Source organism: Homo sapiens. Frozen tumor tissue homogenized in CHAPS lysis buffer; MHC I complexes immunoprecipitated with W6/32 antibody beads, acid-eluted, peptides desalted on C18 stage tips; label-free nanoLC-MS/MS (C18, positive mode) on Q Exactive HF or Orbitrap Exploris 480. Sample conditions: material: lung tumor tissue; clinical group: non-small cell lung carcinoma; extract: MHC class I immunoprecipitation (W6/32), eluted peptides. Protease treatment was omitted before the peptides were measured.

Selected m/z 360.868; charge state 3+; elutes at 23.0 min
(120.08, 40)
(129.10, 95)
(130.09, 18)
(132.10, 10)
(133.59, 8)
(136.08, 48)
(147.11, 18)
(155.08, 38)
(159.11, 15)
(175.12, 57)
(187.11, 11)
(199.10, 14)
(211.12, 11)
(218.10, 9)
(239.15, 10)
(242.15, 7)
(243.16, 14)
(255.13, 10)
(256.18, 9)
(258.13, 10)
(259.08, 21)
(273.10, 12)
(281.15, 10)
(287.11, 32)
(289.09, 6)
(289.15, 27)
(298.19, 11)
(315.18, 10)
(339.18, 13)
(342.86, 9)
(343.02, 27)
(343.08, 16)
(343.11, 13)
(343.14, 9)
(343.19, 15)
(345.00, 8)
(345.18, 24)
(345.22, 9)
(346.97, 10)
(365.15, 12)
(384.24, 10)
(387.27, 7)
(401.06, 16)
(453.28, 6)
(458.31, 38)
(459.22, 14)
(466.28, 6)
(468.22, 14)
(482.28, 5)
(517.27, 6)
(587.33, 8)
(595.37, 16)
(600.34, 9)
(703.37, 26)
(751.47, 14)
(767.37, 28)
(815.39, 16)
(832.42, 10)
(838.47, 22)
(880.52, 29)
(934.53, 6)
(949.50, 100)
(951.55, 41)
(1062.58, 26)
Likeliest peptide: EAERHARVL (confident, 99%)
Intensity explained: 24%
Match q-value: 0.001
Organism: Homo sapiens
Observed mass: 1079.582 Da
Stretches of unproven order: R7-V8
Interpreted peaks: 132.10 -> y1, 298.19 -> y5++, 387.27 -> y3, 458.31 -> y4, 468.22 -> b4-H2O, 595.37 -> y5, 751.47 -> y6, 832.42 -> b7-H2O, 880.52 -> y7, 934.53 -> y8-NH3, 949.50 -> b8, 951.55 -> y8